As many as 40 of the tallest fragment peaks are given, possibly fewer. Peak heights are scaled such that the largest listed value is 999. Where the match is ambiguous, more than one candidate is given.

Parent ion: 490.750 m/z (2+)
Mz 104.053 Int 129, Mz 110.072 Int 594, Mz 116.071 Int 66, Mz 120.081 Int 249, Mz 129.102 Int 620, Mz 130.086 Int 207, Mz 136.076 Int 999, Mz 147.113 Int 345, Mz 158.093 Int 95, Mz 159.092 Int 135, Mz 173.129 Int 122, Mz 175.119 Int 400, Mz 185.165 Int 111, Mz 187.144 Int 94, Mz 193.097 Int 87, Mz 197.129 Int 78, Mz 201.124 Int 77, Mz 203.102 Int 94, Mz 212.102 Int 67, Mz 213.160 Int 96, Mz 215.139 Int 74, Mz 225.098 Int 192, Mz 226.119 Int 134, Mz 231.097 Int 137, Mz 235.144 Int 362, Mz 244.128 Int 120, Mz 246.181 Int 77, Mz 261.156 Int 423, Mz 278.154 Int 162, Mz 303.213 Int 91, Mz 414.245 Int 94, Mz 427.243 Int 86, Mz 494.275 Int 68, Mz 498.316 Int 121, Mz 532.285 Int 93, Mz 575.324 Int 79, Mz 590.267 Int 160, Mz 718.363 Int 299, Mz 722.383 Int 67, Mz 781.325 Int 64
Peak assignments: [(129.102, "y1-H2O"), (130.086, "y1-NH3"), (136.076, "imm(Y)"), (147.113, "y1"), (159.092, "imm(W)"), (235.144, "a2"), (303.213, "y2"), (532.285, "y4"), (718.363, "y5")]
Candidate peptides:
* YVWNDRK [very high]
Modified residues: none
Formula: C45H65N13O12
Theoretical neutral mass: 979.4876 Da
Intensity explained: 42%
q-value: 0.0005
Protein match: Short/branched chain specific acyl-CoA dehydrogenase, mitochondrial (NCU06543, Q7S9I3)
Species: Neurospora crassa
Observed mass: 979.485 Da
Residues the ladder does not order: Y1-V2, N4-D5

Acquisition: Biological source: Neurospora crassa. Experimental condition: strain: FGSC 2489; genotype: wild type; medium: Vogel's salts, pre-grown on 2% sucrose; treatment: glucomannodextrins; dose: 2 mM; time: 2 minute. The protease here was trypsin. Analysis was carried out on Q Exactive.